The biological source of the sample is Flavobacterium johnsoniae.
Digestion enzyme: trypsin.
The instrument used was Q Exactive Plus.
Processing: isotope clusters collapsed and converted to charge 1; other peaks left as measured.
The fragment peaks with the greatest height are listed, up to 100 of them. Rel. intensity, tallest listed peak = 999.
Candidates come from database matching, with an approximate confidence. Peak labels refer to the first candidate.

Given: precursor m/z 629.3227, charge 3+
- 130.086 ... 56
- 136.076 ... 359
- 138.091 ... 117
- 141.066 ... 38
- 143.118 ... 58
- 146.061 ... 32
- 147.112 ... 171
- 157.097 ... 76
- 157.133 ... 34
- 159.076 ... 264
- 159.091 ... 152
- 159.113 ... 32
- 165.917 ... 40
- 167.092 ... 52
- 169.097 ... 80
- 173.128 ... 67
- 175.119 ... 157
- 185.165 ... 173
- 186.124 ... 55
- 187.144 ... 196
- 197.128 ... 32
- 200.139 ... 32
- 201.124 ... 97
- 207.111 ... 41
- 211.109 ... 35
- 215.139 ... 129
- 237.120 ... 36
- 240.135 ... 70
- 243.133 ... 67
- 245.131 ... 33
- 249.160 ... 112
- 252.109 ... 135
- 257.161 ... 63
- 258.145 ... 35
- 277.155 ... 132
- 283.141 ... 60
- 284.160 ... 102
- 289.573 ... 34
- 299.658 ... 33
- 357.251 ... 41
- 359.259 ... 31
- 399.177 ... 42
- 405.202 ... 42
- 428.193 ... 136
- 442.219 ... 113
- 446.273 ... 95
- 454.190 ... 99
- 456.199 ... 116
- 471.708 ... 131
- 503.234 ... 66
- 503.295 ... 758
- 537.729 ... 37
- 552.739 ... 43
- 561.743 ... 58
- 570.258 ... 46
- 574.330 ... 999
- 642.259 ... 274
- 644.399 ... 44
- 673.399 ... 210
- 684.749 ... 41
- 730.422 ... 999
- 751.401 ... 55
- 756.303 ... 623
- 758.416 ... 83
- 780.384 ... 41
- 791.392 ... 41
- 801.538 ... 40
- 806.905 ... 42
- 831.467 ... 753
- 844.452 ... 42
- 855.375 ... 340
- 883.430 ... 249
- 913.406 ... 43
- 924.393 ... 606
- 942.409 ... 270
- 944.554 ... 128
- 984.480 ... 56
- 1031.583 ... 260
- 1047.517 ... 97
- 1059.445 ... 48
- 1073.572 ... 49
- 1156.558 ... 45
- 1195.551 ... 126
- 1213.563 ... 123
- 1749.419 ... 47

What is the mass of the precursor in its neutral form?
Neutral mass: 1884.946 Da; formula: (m/z − 1.00728) × 3.

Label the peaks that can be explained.
141.066 int. TG-H2O, 157.097 int. GV, 159.076 int. TG, 173.128 int. SL-CO, 175.119 y1, 186.124 y3-H2O^2, 187.144 int. LT-CO, 197.128 int. LT-H2O, 201.124 int. SL, 215.139 int. LT, 240.135 int. TGV-H2O, 252.109 b2, 258.145 int. TGV, 399.177 b3, 428.193 b7^2, 446.273 y4, 456.199 b4, 471.708 b8^2, 503.295 y5, 570.258 b10-NH3^2, 574.330 y6, 642.259 b5, 673.399 y7, 730.422 y8, 756.303 b6, 831.467 y9, 855.375 b7, 924.393 b8-H2O, 942.409 b8, 944.554 y10, 1031.583 y11, 1195.551 b11-H2O, 1213.563 b11

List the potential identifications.
* HNFGE[Carbamidomethyl]NVSLTGVAGGTIR (0.90)

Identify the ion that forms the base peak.
It is y6 at m/z 574.330: the last 6 residues (AGGTIR), charge 1+.